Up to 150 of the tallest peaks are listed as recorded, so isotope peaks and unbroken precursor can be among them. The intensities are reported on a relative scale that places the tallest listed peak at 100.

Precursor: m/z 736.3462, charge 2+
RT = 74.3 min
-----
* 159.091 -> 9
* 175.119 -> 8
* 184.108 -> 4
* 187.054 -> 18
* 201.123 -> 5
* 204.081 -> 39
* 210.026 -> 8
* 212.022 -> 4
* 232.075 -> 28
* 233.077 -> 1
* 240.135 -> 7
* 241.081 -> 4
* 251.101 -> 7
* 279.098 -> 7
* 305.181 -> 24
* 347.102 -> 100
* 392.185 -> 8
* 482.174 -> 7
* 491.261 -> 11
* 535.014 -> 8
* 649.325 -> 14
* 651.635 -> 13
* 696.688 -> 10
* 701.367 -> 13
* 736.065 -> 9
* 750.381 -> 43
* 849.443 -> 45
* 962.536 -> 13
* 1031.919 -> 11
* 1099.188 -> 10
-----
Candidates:
1. C(cam)ADYLVTGTWSAK, almost certain
Share of listed intensity explained: 71%
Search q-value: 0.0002
Neutral mass: 1470.678 Da
Marked peaks: 159.091 -> immonium W, 201.123 -> y2-17, 204.081 -> a2, 232.075 -> b2, 233.077 -> b2 isotope, 251.101 -> DY-28 internal, 279.098 -> DY internal, 305.181 -> y3, 347.102 -> b3, 491.261 -> y4, 649.325 -> y6, 750.381 -> y7, 849.443 -> y8, 962.536 -> y9

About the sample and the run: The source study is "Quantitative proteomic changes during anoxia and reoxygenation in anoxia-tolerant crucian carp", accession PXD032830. The sample: organism: Carassius carassius. Cleavage enzyme: trypsin. MS instrument: Q Exactive.